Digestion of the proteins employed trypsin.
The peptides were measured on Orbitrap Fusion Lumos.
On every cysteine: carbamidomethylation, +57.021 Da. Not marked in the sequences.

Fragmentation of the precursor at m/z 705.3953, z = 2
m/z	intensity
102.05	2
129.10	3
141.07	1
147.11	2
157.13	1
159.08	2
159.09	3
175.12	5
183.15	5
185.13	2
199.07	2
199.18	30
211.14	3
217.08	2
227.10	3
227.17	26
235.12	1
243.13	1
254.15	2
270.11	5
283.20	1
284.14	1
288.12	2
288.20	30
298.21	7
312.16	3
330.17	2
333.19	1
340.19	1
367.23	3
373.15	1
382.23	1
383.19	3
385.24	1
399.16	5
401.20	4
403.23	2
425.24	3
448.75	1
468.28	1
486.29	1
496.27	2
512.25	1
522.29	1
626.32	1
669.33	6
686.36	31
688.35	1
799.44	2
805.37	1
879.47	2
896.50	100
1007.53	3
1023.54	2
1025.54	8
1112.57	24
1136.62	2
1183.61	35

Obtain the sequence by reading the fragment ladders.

Precursor m/z 705.3953, charge 2+, neutral mass 1408.776 Da.

The y-ion series, read from the C-terminus, with a start of 19.018 (water plus a proton):
y1 175.12: +156.10 = R
y2 288.20: +113.08 = L/I
y3 403.23: +115.03 = D
y5 686.36: +283.13 = possibly P + W
y6 799.44: +113.08 = L/I
y7 896.50: +97.06 = P
y8 1025.54: +129.04 = E
y9 1112.57: +87.03 = S
y10 1183.61: +71.04 = A
From the last y ion to the intact peptide (MH+): 226.17 = a gap consistent with L/I + L/I

Reading from the N-terminal end, the b series starts at a proton (1.007):
b2 227.17: +226.16 = a gap consistent with L/I + L/I
b3 298.21: +71.04 = A
b4 385.24: +87.03 = S

So far the sequence reads <gap 226.16>ASEPL<gap 283.13>DLR, with masses in place of the unread parts. L stands for leucine or isoleucine, which have the same mass.

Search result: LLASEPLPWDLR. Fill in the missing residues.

226.16 Da is LL, whose residues add up to 226.168.
283.13 Da is PW, whose residues add up to 283.132.
Whole peptide: calculated 1408.771 Da, measured 1408.776.

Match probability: 0.99
Annotated peaks:
y1 175.12
y2 288.20
y3 403.23
y5 686.36
y6 799.44
y7 896.50
y7²⁺ 448.75
y8 1025.54
y9 1112.57
y10 1183.61
b2 227.17
b3 298.21
b4 385.24
y5-NH3 669.33
y7-NH3 879.47
y8-H2O 1007.53
b4-H2O 367.23
a2 199.18
AS-H2O internal 141.07
LA-CO internal 157.13
AS internal 159.08
PL-CO internal 183.15
LA internal 185.13
SE-H2O internal 199.07
PL internal 211.14
SE internal 217.08
EP internal 227.10
ASE-H2O internal 270.11
ASE internal 288.12
EPL internal 340.19
PWD internal 399.16
LASE internal 401.20
LPWD internal 512.25
immonium E 102.05
immonium W 159.09